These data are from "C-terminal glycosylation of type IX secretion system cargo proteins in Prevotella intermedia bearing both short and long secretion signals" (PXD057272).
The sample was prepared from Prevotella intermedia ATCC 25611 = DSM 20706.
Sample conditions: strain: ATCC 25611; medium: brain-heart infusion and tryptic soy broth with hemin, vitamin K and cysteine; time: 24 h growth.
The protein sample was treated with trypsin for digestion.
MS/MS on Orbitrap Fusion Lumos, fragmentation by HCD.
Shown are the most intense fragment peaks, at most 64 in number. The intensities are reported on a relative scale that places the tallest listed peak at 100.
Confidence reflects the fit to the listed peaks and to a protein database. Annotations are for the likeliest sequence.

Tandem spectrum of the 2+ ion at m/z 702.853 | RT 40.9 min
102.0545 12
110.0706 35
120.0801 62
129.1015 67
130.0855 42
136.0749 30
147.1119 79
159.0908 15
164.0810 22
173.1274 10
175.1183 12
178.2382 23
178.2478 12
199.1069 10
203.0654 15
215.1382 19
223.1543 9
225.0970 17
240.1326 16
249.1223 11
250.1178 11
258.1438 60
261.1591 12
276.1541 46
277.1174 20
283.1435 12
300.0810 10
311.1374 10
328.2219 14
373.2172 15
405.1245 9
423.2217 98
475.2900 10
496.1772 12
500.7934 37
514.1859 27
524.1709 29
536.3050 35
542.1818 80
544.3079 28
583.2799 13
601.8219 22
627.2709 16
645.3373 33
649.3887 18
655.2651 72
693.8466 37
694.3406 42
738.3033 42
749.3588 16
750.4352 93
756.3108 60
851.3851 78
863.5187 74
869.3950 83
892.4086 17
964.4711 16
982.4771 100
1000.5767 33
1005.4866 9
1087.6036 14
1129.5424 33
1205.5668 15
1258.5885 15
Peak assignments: 147.11 y1 +K, 276.15 y2 +E, 423.22 y3 +F, 536.31 y4 +I, 649.39 y5 +I, 750.44 y6 +T, 863.52 y7 +I, 1000.58 y8 +H, 500.79 y8++, 1087.60 y9 +S, 544.31 y9++, 601.82 y10++ +D, 645.34 y11++ +S, 203.07 b2 +N[Deamidated]S, 405.12 b4 +DS, 542.18 b5 +H, 655.27 b6 +I, 756.31 b7 +T, 869.40 b8 +I, 982.48 b9 +I, 1129.54 b10 +F, 1258.59 b11 +E, 129.10 y1-H2O, 130.09 y1-NH3, 258.14 y2-H2O, 300.08 b3-H2O, 524.17 b5-H2O, 738.30 b7-H2O, 851.39 b8-H2O, 964.47 b9-H2O, 514.19 a5, 627.27 a6, 693.85 p-H2O++, 694.34 p-NH3++, 215.14 internal-IT, 225.10 internal-SH, 249.12 internal-FE-CO, 261.16 internal-IF, 277.12 internal-FE, 328.22 internal-ITI, 475.29 internal-TIIF, 102.05 immonium E, 110.07 immonium H, 120.08 immonium F
Assignment: N[Deamidated]SDSHITIIFEK, probability 99%
Formula: C62H97N15O22; Calculated mass: 1403.6933 Da; Matched intensity: 86%; Backbone bonds with an ion: 11 of 11; Precursor neutral mass: 1403.691 Da; Order not shown by the fragments: none